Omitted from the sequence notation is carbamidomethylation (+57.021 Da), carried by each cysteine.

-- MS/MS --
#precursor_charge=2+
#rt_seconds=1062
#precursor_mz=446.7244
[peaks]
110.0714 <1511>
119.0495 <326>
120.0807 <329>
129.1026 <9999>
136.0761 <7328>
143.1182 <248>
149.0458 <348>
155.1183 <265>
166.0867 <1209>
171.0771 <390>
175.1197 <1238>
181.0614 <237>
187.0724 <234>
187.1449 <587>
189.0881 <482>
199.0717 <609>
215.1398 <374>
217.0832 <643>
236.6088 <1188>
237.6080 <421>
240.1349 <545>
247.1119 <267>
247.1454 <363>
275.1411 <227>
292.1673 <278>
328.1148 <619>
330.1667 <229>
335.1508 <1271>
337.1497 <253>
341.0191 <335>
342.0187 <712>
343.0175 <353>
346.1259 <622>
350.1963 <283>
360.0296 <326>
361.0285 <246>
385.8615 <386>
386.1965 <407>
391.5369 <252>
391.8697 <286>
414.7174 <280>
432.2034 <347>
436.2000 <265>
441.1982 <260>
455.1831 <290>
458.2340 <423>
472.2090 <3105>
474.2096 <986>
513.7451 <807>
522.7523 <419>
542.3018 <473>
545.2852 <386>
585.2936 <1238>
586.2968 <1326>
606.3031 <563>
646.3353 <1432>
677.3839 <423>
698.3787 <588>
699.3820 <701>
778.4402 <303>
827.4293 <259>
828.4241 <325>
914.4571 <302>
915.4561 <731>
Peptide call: VM[Oxidation]TICPR, 90%
Modified residues: oxidation on M2
Elemental formula: C36H65N11O11S2
Precursor error: +4.0 ppm
Matched intensity: 7%
Cleavages seen: 4 of 6
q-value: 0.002
Order not shown by the fragments: V1-M2, C5-P6
Assigned peaks: y1 (175.12), y3 (432.20), y4 (545.29), y5 (646.34), b2 (247.11)
Likely also present: YKESELIHCR, 3+, precursor 445.56. Ions: b2 (292.17), y2 (335.15), y3 (472.21), y4 (585.29), y5 (698.38), y7 (914.46)

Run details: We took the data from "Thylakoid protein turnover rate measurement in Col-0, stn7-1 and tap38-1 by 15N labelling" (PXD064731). The sample comes from Arabidopsis thaliana. Recorded for this sample: strain: Col-0; genotype: wild type; treatment: 15N metabolic labelling. The proteins were cleaved with trypsin. Acquired on Orbitrap Exploris 240 with HCD.